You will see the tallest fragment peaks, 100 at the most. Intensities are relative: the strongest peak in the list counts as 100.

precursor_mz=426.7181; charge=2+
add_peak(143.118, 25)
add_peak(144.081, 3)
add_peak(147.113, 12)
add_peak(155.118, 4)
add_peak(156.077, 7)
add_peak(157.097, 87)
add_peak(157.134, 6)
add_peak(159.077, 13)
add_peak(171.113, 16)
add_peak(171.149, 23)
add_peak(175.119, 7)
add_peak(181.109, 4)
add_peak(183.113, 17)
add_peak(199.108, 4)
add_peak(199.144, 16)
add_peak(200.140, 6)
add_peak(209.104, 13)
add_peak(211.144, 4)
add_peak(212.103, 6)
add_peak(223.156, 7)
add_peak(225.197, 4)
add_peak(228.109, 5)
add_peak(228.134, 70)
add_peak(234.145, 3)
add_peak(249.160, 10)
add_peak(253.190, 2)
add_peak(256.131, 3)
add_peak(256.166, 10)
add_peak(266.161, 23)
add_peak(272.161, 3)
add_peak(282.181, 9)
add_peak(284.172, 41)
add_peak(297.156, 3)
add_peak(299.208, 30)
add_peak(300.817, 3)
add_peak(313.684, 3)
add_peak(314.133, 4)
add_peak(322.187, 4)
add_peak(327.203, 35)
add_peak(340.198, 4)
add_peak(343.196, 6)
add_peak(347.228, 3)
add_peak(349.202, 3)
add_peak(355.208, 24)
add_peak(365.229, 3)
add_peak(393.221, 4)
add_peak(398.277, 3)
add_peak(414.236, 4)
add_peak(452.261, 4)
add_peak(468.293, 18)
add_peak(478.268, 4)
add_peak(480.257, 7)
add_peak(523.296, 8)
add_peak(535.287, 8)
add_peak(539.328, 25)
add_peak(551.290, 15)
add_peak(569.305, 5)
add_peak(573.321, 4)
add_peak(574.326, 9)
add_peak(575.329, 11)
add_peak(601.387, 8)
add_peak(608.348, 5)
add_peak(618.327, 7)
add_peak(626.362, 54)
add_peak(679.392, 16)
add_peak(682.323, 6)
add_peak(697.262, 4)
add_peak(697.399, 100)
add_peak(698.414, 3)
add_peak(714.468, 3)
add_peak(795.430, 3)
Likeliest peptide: GLM[Oxidation]GPFSK
Assignment confidence: fairly confident
Also possible: none
Monoisotopic mass: 851.4211 Da; Bond coverage: 5 of 7; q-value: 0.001; Residues the ladder does not order: G1-L2, P5-F6
Fragment ions: 143.118 a2, 171.113 b2, 147.113 y1, 535.287 y5, 618.327 y6-CH4SO, 682.323 y6, 478.268 y4, 234.145 y2

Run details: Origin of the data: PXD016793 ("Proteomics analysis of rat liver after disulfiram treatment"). The origin of the sample is Rattus norvegicus. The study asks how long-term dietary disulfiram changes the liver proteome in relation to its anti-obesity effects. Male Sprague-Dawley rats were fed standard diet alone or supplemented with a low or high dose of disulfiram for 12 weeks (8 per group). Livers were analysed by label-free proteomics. Peptides were produced with trypsin as the protease. Peptides were fragmented with HCD and the spectra were recorded on Q Exactive.